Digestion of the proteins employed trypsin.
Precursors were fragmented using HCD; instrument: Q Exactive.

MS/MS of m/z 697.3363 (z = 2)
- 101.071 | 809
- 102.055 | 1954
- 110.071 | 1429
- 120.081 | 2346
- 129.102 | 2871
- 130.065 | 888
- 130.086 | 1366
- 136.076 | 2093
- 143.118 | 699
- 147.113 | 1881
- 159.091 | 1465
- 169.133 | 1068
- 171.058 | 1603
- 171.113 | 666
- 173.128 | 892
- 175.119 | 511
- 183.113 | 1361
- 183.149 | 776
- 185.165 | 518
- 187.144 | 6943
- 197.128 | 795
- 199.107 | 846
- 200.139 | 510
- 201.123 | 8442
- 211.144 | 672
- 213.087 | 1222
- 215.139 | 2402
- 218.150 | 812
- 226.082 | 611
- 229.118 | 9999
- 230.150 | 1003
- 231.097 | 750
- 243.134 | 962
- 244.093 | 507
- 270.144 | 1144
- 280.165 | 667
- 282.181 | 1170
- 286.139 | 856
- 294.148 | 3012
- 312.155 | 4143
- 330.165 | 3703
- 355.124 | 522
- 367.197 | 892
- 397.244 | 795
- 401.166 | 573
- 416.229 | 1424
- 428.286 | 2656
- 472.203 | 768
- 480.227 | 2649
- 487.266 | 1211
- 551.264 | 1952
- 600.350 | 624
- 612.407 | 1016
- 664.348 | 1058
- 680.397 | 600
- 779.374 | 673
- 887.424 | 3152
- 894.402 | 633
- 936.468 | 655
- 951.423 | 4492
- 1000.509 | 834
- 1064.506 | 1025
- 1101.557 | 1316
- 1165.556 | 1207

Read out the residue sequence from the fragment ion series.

From precursor m/z 697.3363 and charge 2+, the neutral mass comes to 1392.658 Da.

In the y series, reading runs from the C-terminus and begins at water plus a proton (19.018):
y1 147.113: +128.095 = K
y2 294.148: +147.035 = M(+15.99)
y3 480.227: +186.079 = W
y4 551.264: +71.037 = A
y5 664.348: +113.084 = L/I
y6 779.374: +115.026 = D
y7 894.402: +115.028 = D
y8 951.423: +57.021 = G
y9 1064.506: +113.083 = L/I
y10 1165.556: +101.050 = T
End of the y ladder to MH+: 228.11 = a gap that may be D + L/I, or E + V, or M + P (this step gives no order)

From the N-terminus, the b series, with one proton (1.007) as its origin:
b2 229.118: +228.111 = a gap that may be D + L/I, or E + V, or M + P (this step gives no order)
b3 330.165: +101.047 = T

What the steps support is [228.111 Da]TLGDDLAWM[+15.9949]K; they leave the rest open. Each L may be isoleucine.

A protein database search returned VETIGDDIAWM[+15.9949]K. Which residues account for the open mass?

228.111: VE, 228.111 by calculation
Its calculated mass is 1392.660 Da, and the precursor gives 1392.658.

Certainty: very strong
Peaks accounted for: 102.055 [Imm-E], 129.102 [y1-18], 130.086 [y1-17], 143.118 [int IG-28], 147.113 [y1], 159.091 [Imm-W], 171.113 [int IG], 187.144 [int TI-28], 197.128 [int TI-18], 201.123 [a2], 213.087 [int ET-18], 215.139 [int TI], 229.118 [b2], 230.150 [y2-64], 231.097 [int ET], 286.139 [int IGD], 294.148 [y2], 312.155 [b3-18], 330.165 [b3], 401.166 [int IGDD], 416.229 [y3-64], 480.227 [y3], 487.266 [y4-64], 551.264 [y4], 600.350 [y5-64], 664.348 [y5], 779.374 [y6], 887.424 [y8-64], 894.402 [y7], 951.423 [y8], 1000.509 [y9-64], 1064.506 [y9], 1101.557 [y10-64], 1165.556 [y10]